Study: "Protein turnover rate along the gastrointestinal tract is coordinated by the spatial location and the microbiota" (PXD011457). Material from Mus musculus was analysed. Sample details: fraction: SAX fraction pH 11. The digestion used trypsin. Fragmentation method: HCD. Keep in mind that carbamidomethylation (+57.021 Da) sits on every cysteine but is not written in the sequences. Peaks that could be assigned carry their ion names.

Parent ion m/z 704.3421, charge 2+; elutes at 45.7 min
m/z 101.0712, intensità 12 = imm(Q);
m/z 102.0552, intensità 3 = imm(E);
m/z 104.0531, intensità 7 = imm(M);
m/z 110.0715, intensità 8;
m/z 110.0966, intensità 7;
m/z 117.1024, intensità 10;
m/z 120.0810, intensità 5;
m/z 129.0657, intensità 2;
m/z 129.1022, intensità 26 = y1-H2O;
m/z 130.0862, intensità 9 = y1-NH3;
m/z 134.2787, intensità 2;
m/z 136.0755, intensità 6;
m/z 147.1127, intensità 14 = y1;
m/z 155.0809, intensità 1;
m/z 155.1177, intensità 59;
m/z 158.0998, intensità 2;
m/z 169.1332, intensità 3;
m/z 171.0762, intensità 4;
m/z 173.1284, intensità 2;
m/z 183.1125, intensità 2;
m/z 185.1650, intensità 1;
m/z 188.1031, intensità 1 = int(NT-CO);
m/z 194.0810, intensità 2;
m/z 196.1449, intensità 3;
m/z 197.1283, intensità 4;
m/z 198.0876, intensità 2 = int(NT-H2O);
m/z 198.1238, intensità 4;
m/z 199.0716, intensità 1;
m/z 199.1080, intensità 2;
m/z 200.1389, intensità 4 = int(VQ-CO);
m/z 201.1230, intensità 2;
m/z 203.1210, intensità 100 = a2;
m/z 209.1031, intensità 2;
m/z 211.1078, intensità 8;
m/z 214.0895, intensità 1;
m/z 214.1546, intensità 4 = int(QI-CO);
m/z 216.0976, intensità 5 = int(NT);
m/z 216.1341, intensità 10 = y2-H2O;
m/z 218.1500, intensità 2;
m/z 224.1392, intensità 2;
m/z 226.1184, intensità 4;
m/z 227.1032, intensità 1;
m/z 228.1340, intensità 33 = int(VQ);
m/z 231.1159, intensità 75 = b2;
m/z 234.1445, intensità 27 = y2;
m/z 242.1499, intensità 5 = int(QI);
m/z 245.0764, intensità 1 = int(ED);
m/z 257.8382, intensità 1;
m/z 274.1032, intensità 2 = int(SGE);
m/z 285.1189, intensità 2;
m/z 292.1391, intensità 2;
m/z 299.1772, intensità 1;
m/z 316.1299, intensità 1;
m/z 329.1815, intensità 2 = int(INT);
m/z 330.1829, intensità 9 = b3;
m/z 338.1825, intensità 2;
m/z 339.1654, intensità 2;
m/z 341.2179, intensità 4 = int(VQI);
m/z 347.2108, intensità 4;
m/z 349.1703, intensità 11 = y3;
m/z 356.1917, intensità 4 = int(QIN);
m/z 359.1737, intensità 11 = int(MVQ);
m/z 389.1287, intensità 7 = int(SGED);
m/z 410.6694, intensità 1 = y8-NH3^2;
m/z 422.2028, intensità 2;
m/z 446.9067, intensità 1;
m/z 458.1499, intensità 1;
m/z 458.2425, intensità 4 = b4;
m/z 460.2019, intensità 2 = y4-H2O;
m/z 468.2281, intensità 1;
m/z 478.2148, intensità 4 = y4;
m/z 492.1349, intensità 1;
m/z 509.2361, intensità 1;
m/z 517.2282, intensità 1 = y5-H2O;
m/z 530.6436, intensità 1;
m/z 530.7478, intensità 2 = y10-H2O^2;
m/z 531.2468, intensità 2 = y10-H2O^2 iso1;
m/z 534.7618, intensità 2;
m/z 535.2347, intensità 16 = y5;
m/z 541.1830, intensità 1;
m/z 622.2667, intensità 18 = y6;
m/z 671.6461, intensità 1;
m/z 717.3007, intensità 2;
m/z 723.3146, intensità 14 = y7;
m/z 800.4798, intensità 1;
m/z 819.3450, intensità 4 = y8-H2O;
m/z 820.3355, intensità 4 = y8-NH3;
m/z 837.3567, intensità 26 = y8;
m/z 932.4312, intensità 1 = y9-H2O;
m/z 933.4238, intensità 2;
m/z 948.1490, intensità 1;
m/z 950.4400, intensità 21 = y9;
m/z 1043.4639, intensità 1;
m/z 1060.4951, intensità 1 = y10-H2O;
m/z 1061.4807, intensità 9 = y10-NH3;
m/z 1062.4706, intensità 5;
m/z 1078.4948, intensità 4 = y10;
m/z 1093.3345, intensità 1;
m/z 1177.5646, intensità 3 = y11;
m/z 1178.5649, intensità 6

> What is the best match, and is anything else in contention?
VMVQINTSGEDSK
Estimated confidence: high, 99%